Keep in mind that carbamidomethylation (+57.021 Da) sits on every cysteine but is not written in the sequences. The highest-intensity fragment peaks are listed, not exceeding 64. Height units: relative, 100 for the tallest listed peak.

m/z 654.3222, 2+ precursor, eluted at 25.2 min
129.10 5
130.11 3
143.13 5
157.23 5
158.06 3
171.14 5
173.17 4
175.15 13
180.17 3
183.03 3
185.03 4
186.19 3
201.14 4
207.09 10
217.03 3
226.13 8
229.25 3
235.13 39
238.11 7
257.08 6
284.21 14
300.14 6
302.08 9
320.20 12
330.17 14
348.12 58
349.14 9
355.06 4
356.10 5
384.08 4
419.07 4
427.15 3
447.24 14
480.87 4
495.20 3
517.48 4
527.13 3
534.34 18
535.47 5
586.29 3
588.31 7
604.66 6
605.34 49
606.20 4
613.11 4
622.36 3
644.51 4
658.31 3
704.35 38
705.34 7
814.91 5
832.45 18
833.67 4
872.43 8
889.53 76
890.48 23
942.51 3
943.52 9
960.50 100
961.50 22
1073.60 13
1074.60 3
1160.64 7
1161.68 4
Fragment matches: 175.15 [y1 +R], 447.24 [y4 +GSQ], 534.34 [y5 +S], 605.34 [y6 +A], 704.35 [y7 +V], 832.45 [y8 +Q], 889.53 [y9 +G], 960.50 [y10 +A], 480.87 [y10^2+], 1073.60 [y11 +I], 1160.64 [y12 +S], 235.13 [b2 +M(+15.99)S], 348.12 [b3 +I], 157.23 [y1-18], 588.31 [y6-17], 872.43 [y9-17], 942.51 [y10-18], 943.52 [y10-17], 217.03 [b2-18], 330.17 [b3-18], 586.29 [b6-18], 207.09 [a2], 320.20 [a3], 535.47 [y5 M+1], 606.20 [y6 M+1], 705.34 [y7 M+1], 890.48 [y9 M+1], 961.50 [y10 M+1], 1074.60 [y11 M+1], 1161.68 [y12 M+1]
Best candidate: M(+15.99)SIAGQVASGSQR (very strong, 99%)
Mods: oxidation on M1
Chemical formula: C51H90N18O20S
Share of listed intensity explained: 78%
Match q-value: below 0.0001
Protein match: Acyl-[acyl-carrier-protein] dehydrogenase MbtN (mbtN, I7FZF6)
Residues: 247-259
Organism: Mycolicibacterium smegmatis
Stretches of unproven order: G10-Q12

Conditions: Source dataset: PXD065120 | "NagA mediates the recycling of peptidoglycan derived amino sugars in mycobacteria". Sample source (organism): Mycolicibacterium smegmatis. Sample conditions: material: whole cells; medium: Middlebrook 7H9; time: mid-exponential phase (OD600 0.8); genotype: nagA deletion mutant. The protease used was trypsin. Spectra were acquired on Orbitrap Fusion. Expect fragment mass errors of up to 0.5 m/z.